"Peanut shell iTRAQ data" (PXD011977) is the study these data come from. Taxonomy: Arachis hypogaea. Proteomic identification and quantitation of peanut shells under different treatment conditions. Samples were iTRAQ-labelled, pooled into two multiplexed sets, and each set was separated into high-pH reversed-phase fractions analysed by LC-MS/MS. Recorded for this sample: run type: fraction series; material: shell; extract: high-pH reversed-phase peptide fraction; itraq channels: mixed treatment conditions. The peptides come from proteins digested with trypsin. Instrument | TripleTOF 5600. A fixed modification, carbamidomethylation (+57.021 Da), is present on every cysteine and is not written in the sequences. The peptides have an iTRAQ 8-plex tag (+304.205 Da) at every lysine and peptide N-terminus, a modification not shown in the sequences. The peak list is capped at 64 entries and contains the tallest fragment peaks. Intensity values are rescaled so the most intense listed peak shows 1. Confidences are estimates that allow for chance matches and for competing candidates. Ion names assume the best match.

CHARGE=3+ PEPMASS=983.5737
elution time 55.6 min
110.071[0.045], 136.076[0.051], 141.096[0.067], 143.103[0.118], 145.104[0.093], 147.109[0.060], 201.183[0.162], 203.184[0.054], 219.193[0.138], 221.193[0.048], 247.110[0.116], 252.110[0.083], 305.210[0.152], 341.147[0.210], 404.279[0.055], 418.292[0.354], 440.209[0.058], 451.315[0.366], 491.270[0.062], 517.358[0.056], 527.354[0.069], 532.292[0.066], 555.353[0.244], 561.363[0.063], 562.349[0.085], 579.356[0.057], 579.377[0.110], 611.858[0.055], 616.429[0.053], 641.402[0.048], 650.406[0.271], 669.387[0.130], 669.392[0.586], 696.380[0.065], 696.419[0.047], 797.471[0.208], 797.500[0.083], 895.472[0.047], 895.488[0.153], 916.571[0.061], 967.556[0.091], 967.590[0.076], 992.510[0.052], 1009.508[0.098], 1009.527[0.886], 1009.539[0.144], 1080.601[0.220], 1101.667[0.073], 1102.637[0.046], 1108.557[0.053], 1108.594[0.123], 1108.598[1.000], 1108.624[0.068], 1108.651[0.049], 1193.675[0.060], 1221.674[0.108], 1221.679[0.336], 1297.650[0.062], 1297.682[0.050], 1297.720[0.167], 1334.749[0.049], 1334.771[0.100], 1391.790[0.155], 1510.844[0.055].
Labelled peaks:
mz,ion
110.071,imm(H)
305.210,intact tag
418.292,b1
440.209,PENV internal
451.315,y1
527.354,a2
555.353,b2
561.363,y2-H2O
562.349,y2-NH3
579.377,y2
641.402,a3
650.406,y3
669.392,b3
797.471,y4
895.488,b5
967.590,y6
992.510,b6-NH3
1009.539,b6
1080.601,a7
1108.598,b7
1221.679,b8
1297.720,y10
1334.771,b9
1391.790,b10
Candidates, best first: {"IHNPENVLLGFLGGSEGLFAQK": "firm"}
Mods: only the fixed ones; Elemental formula: C121[13C]14H214N34[15N]2O37; Theoretical neutral mass: 2947.6381 Da; Error: +20.7 ppm; Bond coverage: 15 of 21; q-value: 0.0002; Measured neutral mass: 2947.699 Da; Residues the ladder does not order: P4-E5, F11-L12, G13-E16, G17-L18